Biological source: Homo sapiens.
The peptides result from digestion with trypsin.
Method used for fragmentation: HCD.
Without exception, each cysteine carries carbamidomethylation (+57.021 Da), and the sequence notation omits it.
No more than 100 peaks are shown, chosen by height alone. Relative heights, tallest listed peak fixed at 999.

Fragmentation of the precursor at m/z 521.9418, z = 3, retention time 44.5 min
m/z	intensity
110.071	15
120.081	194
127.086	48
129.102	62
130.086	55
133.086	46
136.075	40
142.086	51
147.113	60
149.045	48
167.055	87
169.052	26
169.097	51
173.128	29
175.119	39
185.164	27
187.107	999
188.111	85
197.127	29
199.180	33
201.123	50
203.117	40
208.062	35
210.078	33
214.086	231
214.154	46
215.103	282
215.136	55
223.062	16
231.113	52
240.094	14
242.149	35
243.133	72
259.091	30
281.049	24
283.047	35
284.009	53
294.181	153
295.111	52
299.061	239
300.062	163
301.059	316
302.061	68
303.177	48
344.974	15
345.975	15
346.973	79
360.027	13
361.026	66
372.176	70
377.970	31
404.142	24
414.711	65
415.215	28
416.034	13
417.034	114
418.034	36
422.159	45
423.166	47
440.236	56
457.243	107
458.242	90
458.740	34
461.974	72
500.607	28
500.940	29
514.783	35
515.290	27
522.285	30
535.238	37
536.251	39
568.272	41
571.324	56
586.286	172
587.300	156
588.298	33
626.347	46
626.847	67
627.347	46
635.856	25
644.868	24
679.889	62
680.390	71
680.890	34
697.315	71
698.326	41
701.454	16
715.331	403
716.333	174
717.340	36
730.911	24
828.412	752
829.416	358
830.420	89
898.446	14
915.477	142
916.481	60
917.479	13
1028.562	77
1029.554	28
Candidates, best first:
  FM[Oxidation]QLISLQFHQR (confidence 99%)
Modified residues: oxidation on M2; Molecular formula: C71H110N20O18S; Precursor mass error: +0.5 ppm; Matched intensity: 16%; Cleavages seen: 8 of 11; Organism: Homo sapiens; Observed mass: 1562.804 Da; Order taken from the database: F1-M2, S6-Q8
Fragment assignments: 175.119 y1, 303.177 y2, 440.236 y3, 587.300 y4, 915.477 y7, 1028.562 y8, 514.783 y8^2, 571.324 y9^2, 295.111 b2, 423.166 b3, 536.251 b4, 898.446 y7-NH3, 626.347 y10-H2O^2, 626.847 y10-NH3^2, 231.113 b2-CH4SO, 500.607 p-CH4SO^3, 110.071 imm. H, 120.081 imm. F, 500.940 p-CH4SO^3 M+1, 588.298 y4 M+1, 627.347 y10-NH3^2 M+1, 916.481 y7 M+1, 917.479 y7 M+2